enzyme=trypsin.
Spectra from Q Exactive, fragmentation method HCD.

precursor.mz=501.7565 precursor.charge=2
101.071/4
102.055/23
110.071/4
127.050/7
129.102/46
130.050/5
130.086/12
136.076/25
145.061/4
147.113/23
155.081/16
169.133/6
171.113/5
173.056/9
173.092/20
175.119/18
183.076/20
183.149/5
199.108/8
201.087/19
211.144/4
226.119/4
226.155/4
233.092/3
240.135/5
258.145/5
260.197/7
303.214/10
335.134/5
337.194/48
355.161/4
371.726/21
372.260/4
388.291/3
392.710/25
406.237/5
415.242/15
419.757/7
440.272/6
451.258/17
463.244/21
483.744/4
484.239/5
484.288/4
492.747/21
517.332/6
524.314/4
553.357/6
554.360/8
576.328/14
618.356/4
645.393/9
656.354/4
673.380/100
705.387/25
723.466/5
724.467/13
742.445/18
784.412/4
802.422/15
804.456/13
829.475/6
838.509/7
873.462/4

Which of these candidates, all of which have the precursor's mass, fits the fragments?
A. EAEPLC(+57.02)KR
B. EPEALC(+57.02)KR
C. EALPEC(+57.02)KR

Candidate A.

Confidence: near certain
Interpreted peaks: y1 +R = 175.119; y2 +K = 303.214; y3 +C(+57.02) = 463.244; y4 +L = 576.328; y5 +P = 673.380; y5(2+) = 337.194; y6 +E = 802.422; y7 +A = 873.462; b2 +EA = 201.087; y5-NH3 = 656.354; y6-H2O = 784.412; y6-H2O(2+) = 392.710; b2-H2O = 183.076; a1 = 102.055; a2 = 173.092; precursor-H2O(2+) = 492.747; PL-CO internal = 183.149; PL internal = 211.144
Likely interfering peptide: YNGLIHRK, 2+, precursor 500.79. Ions: y1 = 147.113; b3 = 335.134; y3 = 440.272; y4 = 553.357; y6 = 723.466